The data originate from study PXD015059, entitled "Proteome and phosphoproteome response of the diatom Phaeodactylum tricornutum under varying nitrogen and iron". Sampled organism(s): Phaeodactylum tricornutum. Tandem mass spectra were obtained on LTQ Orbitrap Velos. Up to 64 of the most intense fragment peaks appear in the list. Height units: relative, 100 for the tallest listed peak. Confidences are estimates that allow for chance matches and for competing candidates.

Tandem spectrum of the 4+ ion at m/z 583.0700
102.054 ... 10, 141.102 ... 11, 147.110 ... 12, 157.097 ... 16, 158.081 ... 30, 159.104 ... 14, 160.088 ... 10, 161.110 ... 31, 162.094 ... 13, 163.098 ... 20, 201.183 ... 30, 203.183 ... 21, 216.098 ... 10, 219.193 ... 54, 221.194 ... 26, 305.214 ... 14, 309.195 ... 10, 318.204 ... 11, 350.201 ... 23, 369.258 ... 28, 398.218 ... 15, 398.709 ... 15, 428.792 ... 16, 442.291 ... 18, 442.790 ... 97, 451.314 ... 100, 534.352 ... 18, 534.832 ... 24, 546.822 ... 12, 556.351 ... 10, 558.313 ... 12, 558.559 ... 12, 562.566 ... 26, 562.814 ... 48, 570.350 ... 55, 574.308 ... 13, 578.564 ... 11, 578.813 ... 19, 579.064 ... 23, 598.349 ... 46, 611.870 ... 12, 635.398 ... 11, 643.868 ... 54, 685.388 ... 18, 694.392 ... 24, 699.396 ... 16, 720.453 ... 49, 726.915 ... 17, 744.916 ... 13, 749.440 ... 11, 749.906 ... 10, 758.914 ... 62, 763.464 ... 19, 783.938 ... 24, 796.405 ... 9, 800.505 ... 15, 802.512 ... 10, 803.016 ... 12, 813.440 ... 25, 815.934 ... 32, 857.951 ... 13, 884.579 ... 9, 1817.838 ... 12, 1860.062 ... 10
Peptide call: [iTRAQ8plex]-K[iTRAQ8plex]FPSAM[Oxidation]TENTM[Oxidation]K[iTRAQ8plex]
Assignment confidence: very strong
Modified residues: an iTRAQ 8-plex tag on the N-terminus, an iTRAQ 8-plex tag on K1, oxidation on M6, oxidation on M11 and an iTRAQ 8-plex tag on K12 | Theoretical neutral mass: 2328.2586 Da | Precursor mass error: -3.3 ppm | Matched intensity: 55% | Observed mass: 2328.251 Da
Peak annotations: 451.314 (y1), 442.790 (b2++), 758.914 (b8++), 570.350 (b5++), 643.868 (b6++), 598.349 (y2), 815.934 (b9++), 369.258 (b1++), 813.440 (y4), 694.392 (b7++), 534.832 (b4++), 350.201 (y3++), 579.064 (precursor-NH3++++ M+1), 578.813 (precursor-NH3++++), 534.352 (y2-CH4SO), 685.388 (b7-H2O++), 699.396 (y3), 398.218 (y4-H2O++), 398.709 (y4-NH3++), 305.214 (whole tag), 857.951 (b10-NH3++), 749.440 (y4-CH4SO), 635.398 (y3-CH4SO), 318.204 (y3-CH4SO++), 578.564 (precursor-H2O++++), 102.054 (E immonium), 216.098 (int. NT), 749.906 (b8-H2O++), 796.405 (y4-NH3), 884.579 (b2)